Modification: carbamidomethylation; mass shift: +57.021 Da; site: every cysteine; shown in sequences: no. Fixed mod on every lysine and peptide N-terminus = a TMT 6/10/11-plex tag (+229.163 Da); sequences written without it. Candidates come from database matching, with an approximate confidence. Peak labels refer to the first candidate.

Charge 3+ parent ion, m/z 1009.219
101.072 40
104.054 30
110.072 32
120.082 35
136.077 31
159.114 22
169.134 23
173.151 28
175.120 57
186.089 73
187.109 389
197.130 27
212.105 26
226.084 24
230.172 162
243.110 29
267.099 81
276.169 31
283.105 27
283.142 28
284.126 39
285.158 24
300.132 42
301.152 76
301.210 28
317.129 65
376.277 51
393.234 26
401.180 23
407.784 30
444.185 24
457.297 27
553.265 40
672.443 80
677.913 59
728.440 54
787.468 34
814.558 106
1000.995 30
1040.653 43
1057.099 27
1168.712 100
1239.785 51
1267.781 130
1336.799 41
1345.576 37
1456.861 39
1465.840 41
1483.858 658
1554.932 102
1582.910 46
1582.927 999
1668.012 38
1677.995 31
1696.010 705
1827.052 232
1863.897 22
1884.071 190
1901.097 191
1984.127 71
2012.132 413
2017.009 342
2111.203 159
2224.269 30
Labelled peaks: [(101.072, "imm(Q)"), (104.054, "imm(M)"), (186.089, "GQ internal"), (187.109, "y2"), (212.105, "NP internal"), (230.172, "whole tag"), (243.110, "QN internal"), (283.142, "y3-H2O"), (284.126, "y3-NH3"), (285.158, "GQV internal"), (300.132, "GQN internal"), (301.152, "y3"), (301.210, "b1"), (317.129, "MGQ internal"), (407.784, "b4²⁺"), (457.297, "b3"), (677.913, "b9²⁺"), (814.558, "b4"), (1040.653, "b6"), (1168.712, "b7"), (1239.785, "a8"), (1267.781, "b8"), (1336.799, "b9-H2O"), (1465.840, "b10-H2O"), (1483.858, "b10"), (1554.932, "a11"), (1582.927, "b11"), (1668.012, "a12"), (1677.995, "b12-H2O"), (1696.010, "b12"), (1827.052, "b13"), (1884.071, "b14"), (1984.127, "a15"), (2012.132, "b15"), (2111.203, "b16"), (2224.269, "b17")]
Rank 1: AGVKPEQVSEVIMGQVLTAGSGQNPA
Match confidence: 0.99
PTMs: only the fixed ones; Calculated mass: 3024.6320 Da; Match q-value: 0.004

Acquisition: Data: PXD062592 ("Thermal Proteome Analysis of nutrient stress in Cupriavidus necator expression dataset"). Origin (species): Cupriavidus necator H16. Experimental condition: strain: H16; material: cells. The proteins were cleaved with trypsin. The mass spectrometer used for acquisition was Q Exactive. Processing: isotope clusters collapsed and converted to charge 1; other peaks left as measured.